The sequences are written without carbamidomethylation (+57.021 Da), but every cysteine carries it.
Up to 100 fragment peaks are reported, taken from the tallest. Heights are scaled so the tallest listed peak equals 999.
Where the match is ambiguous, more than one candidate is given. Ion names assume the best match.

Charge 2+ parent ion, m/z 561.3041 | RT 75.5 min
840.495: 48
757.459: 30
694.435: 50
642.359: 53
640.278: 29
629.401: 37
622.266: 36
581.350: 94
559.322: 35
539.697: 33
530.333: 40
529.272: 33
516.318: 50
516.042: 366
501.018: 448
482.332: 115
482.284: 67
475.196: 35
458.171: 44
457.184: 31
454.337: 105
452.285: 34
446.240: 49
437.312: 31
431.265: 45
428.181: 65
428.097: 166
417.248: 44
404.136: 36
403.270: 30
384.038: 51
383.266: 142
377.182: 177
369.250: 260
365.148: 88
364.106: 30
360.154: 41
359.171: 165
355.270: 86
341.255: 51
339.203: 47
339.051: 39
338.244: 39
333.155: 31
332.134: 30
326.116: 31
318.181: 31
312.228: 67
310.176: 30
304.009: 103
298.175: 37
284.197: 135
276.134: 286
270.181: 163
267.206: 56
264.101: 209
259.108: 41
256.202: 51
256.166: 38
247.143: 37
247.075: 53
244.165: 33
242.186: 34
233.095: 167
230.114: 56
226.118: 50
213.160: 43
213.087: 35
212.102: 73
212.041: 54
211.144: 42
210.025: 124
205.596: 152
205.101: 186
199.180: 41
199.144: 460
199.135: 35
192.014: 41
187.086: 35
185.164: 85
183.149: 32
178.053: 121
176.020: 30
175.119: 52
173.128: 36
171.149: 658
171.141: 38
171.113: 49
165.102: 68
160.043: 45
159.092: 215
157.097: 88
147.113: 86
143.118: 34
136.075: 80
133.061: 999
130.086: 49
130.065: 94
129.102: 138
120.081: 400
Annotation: 133.061 (y1), 171.149 (a2), 199.144 (b2), 120.081 (Imm-F), 369.250 (b4), 264.101 (y2), 377.182 (int FQT), 359.171 (int FQT-H2O), 270.181 (int VLG), 383.266 (int VLGI), 284.197 (int LGI), 482.332 (b5), 454.337 (a5), 365.148 (y3), 312.228 (b3), 247.075 (y2-NH3), 341.255 (a4), 446.240 (int GIFQ), 840.495 (b8-H2O), 431.265 (int LGIF), 629.401 (b6), 622.266 (y5-H2O), 475.196 (y4-H2O), 318.181 (int GIF), 757.459 (b7), 640.278 (y5)
Candidates, best first:
1. VVLGIFQTMN (secure)
PTMs: none | Molecular formula: C51H84N12O14S | Calculated monoisotopic mass: 1120.5951 Da | Share of listed intensity explained: 46% | Bonds covered: 8 of 9 | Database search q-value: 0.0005 | Species: Homo sapiens | Residues the ladder does not order: none

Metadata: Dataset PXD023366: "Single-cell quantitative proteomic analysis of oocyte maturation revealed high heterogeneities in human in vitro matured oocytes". Sample from Homo sapiens. Experimental condition: material: oocyte (single cell); time: metaphase II; treatment: in vitro maturation. The digesting enzyme was trypsin. Fragment spectra were generated by HCD and measured on Q Exactive HF.